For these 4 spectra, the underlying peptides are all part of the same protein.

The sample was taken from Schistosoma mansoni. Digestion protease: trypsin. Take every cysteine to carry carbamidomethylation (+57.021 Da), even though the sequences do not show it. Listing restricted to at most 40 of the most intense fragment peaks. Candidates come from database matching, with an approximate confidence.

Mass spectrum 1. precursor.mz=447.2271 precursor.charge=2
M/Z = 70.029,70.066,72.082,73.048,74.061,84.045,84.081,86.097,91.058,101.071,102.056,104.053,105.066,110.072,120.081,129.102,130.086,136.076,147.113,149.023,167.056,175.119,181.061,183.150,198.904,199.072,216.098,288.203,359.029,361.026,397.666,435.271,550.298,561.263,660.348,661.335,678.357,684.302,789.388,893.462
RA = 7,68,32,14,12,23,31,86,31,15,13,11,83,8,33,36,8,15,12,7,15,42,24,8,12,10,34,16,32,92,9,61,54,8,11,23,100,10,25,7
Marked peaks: y1+ 175.119, y2+ 288.203, y3+ 435.271, y4+ 550.298, y5+ 678.357, b2+ 216.098, y5-H2O+ 660.348, y5-NH3+ 661.335, y6-NH3+ 789.388, b2-NH3+ 199.072, imm Q-NH3 84.045, imm L/I 86.097, imm Q 101.071, imm F 120.081
Match: SQQDFLR (99%)

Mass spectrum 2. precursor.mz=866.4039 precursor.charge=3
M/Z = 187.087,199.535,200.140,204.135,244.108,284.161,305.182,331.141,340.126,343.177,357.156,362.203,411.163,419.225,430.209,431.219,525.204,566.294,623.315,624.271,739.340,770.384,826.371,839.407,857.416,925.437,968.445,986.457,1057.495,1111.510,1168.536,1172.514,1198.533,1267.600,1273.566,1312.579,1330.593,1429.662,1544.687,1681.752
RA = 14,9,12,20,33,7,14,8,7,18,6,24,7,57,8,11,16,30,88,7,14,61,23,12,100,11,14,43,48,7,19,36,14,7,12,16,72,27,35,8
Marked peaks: y2+ 204.135, y3+ 305.182, y4+ 362.203, y5+ 419.225, y6+ 566.294, y7+ 623.315, y8+ 770.384, y9+ 857.416, y10+ 986.457, y11+ 1057.495, y12+ 1172.514, y13+ 1273.566, y14+ 1330.593, y15+ 1429.662, y16+ 1544.687, y17+ 1681.752, b3+ 343.177, b4+ 430.209, b11+ 1168.536, b12+ 1267.600, y9-H2O+ 839.407, y10-H2O+ 968.445, y14-H2O+ 1312.579, internal GW 244.108, internal GWS 331.141, internal SHD 340.126, internal ASHD 411.163
Match: VGWSTLNASHDVGTDAESFGFGGTGK (99%)

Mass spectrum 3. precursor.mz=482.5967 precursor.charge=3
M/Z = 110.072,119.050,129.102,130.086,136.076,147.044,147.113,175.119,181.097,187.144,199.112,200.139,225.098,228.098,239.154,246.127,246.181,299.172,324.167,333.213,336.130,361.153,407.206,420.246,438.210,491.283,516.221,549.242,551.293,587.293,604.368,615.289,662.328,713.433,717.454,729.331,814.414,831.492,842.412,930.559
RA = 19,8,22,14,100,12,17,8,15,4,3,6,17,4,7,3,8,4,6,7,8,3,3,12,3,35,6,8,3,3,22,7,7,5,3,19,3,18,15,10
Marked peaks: y1+ 147.113, y2+ 246.181, y3+ 333.213, y4+ 420.246, y5+ 491.283, y6+ 604.368, y7+ 717.454, y8+ 831.492, y9+ 930.559, b4+ 516.221, b5+ 615.289, b6+ 729.331, b7+ 842.412, y1-H2O+ 129.102, y1-NH3+ 130.086, b3-H2O+ 361.153, a5+ 587.293, internal SH 225.098, internal SHV 324.167, internal SHVN 438.210, imm H 110.072, imm Y 136.076
Match: YQSHVNILASSVK (99%)

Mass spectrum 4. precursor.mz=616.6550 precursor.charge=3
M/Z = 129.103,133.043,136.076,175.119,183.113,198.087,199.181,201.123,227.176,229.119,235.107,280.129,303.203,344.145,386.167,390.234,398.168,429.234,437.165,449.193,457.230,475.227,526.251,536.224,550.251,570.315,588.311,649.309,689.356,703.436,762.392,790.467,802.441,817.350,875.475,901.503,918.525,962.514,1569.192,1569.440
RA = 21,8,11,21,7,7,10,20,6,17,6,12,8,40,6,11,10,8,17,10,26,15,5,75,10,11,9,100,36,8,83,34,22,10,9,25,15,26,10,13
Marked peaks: y1+ 175.119, y3+ 449.193, y4+ 536.224, y5+ 649.309, y6+ 762.392, y7+ 875.475, y8+ 962.514, b2+ 229.119, b3+ 344.145, b4+ 457.230, b5+ 570.315, y7-H2O++ 429.234, a2+ 201.123, internal LI-CO 199.181, internal LI 227.176, imm C(cam) 133.043
Match: LDDLISTQSLLLSNCR (99%)

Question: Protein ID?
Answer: ATP-dependent RNA helicase (A0A3Q0KRM8).

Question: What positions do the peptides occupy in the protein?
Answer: VGWSTLNASHDVGTDAESFGFGGTGK (149-174), LDDLISTQSLLLSNCR (352-367), YQSHVNILASSVK (706-718), SQQDFLR (727-733).

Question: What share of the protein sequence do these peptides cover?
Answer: That is 62 of 742 residues, so 8%.